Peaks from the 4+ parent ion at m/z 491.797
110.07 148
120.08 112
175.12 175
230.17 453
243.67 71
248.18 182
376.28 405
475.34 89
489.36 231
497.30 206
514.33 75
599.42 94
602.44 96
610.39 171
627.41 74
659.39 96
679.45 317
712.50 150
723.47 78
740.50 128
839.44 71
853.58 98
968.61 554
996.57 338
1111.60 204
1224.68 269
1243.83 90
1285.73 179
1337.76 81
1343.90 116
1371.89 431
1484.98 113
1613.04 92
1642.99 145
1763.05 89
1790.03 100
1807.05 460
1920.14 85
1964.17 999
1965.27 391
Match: [TMT6plex]-RQLLLDTTDK[TMT6plex]FR
Posterior probability: 99%
Elemental formula: C82[13C]8H152N22[15N]2O24
Matched intensity: 59%
Cleavages seen: 8 of 11
Protein's organism: Homo sapiens
Annotation:
ion	m/z
immonium F	120.08
y1	175.12
tag ion	230.17
b2-NH3	497.30
b2	514.33
a3	599.42
b3-NH3	610.39
b3	627.41
y3	679.45
a4	712.50
b4-NH3	723.47
b4	740.50
b5	853.58
b6	968.61
y6	996.57
y7	1111.60
y8	1224.68
b9	1285.73
y9	1337.76
b10	1642.99
parent	1964.17

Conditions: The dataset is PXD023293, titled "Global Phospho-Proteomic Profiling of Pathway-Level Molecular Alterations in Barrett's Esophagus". Sampled organism(s): Homo sapiens. Conditions of this sample: material: esophageal biopsy; multiplexed: Barrett's esophagus, paired adjacent normal and non-Barrett's control biopsies. Enzyme: trypsin. MS/MS acquired on Q Exactive HF-X. Fragment peaks have been charge-reduced to 1+ wherever their charge could be determined.